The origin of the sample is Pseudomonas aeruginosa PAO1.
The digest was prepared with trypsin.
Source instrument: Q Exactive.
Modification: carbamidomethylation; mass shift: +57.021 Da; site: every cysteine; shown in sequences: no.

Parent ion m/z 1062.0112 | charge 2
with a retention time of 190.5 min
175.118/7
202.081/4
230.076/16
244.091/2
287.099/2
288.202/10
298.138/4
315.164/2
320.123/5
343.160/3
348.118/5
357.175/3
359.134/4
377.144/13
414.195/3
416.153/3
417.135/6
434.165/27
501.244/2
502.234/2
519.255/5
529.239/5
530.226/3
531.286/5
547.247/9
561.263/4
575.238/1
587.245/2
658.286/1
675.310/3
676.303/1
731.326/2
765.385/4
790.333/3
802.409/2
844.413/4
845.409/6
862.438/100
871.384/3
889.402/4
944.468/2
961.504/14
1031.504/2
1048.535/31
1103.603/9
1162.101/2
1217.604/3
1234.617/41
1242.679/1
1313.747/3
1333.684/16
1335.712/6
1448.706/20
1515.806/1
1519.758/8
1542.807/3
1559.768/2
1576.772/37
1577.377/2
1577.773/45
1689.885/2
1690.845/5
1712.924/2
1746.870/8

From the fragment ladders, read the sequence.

The neutral mass is 2122.008 Da for the 2+ precursor at m/z 1062.0112.

With water plus a proton (19.018) as the starting point, the y ladder from the C-terminus reads:
y1 175.118: +156.100 = R
y2 288.202: +113.084 = L/I
y4 531.286: +243.084 = a gap that could be D + Q, or E + N, or G + W
y6 765.385: +234.099 = a gap that could be A + Y, or F + S, or H + P
y7 862.438: +97.053 = P
y8 961.504: +99.066 = V
y9 1048.535: +87.031 = S
y10 1234.617: +186.082 = W
y11 1333.684: +99.067 = V
y12 1448.706: +115.022 = D
y13 1519.758: +71.052 = A
y14 1576.772: +57.014 = G
y16 1746.870: +170.098 = a gap that could be A + V, or G + L/I
Interval from the last y ion to the full peptide (MH+): 376.15 = a gap that this step does not resolve

With a proton (1.007) as the starting point, the b ladder from the N-terminus reads:
b2 230.076: +229.069 = a gap that could be D + N
b3 377.144: +147.068 = F
b4 434.165: +57.021 = G
b5 547.247: +113.082 = L/I
b(n) 675.310: +128.063 = a gap that could be Q, or A + G
b(n) 790.333: +115.023 = D
b(n) 889.402: +99.069 = V

Together the steps give [229.069]FGLGADVWSVP[234.099][243.084]LR, with each open stretch written as its mass. I and L are not distinguished.

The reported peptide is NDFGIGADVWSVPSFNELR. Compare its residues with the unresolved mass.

ND weighs 229.070, for the gap of 229.069.
SF weighs 234.100, for the gap of 234.099.
NE weighs 243.086, for the gap of 243.084.
Its calculated mass is 2122.012 Da, and the precursor gives 2122.008.

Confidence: near certain
Ions assigned:
175.118	y1
288.202	y2
531.286	y4
765.385	y6
862.438	y7
961.504	y8
1048.535	y9
1234.617	y10
1333.684	y11
1448.706	y12
1519.758	y13
1576.772	y14
1746.870	y16
230.076	b2
377.144	b3
434.165	b4
547.247	b5
675.310	b7
790.333	b8
889.402	b9
845.409	y7-NH3
1031.504	y9-NH3
359.134	b3-H2O
416.153	b4-H2O
417.135	b4-NH3
529.239	b5-H2O
530.226	b5-NH3
587.245	b6-NH3
658.286	b7-NH3
871.384	b9-H2O
202.081	a2
519.255	a5
244.091	internal-NE
320.123	internal-DFG
343.160	internal-GADV
357.175	internal-NEL
1577.773	y14 iso1